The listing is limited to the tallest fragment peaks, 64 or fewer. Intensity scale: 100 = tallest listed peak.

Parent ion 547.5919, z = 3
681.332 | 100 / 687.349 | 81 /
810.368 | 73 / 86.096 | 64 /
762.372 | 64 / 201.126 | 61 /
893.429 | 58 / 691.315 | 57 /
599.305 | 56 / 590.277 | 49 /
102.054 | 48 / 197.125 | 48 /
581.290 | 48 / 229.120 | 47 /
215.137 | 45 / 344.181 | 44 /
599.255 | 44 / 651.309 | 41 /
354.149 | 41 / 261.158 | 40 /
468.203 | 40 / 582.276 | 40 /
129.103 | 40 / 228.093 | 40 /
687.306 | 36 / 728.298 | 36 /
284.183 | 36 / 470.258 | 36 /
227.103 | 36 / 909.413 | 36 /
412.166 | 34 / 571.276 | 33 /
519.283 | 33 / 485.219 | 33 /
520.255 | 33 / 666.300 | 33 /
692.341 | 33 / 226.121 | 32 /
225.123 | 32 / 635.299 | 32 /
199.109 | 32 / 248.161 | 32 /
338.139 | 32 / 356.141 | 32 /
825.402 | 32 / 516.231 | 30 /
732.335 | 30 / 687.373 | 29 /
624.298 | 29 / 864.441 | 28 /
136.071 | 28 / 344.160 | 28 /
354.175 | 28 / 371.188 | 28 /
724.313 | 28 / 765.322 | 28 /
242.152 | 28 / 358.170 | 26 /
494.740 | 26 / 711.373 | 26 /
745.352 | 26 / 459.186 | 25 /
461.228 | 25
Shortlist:
- QLEVEPEEPEAENK (99%)
Mods: none
Chemical formula: C69H109N17O29
Calculated monoisotopic mass: 1639.7577 Da
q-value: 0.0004
Source protein: Lon protease homolog, mitochondrial (LONP1, P36776)
Protein's organism: Homo sapiens
Order taken from the database: Q1-L2, P6-E7, E8-P9, A11-E12, N13-K14
Fragment annotation: {"immonium L/I": 86.096, "immonium E": 102.054, "y1-H2O+": 129.103, "b2-NH3+": 225.123, "b2+": 242.152, "y2+": 261.158, "b3+": 371.188, "y4+": 461.228, "b4+": 470.258, "b5-H2O+": 581.290, "b5-NH3+": 582.276, "y5+": 590.277, "b5+": 599.305, "y12-H2O++": 691.315, "b7+": 825.402}

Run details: Source organism: Homo sapiens. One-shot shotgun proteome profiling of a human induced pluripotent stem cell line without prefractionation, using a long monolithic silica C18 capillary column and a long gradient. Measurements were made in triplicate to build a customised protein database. Sample details: strain: 201B7 induced pluripotent stem cell line (passage 32); material: cell lysate tryptic digest. Digest: trypsin. Data were collected on TripleTOF 5600.